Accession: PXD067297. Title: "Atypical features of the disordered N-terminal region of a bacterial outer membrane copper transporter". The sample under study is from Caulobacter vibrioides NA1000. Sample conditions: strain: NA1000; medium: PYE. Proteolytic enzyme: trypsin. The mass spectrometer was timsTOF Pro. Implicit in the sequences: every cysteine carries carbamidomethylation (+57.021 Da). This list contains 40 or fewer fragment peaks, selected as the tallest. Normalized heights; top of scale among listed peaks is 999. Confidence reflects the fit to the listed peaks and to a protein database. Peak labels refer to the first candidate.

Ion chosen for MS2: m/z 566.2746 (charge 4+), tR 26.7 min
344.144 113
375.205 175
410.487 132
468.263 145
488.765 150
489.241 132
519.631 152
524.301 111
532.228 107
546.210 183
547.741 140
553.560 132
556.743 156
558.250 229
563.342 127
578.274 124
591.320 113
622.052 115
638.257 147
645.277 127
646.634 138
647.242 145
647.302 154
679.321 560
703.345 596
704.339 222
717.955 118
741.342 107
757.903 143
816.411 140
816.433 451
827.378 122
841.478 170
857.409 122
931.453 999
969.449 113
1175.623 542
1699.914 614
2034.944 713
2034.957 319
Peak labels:
489.241 → b10-NH3++
646.634 → y16+++
969.449 → y16++
2034.944 → y17
Peptide: GGLPPEDAEKTEDQLKDEYK [60%] / something unlisted [40%]
Likely interfering peptide: SDDLDVNPMK [z=2] - y3 375.205, b6 645.277, y6 703.345, y7 816.433, y8 931.453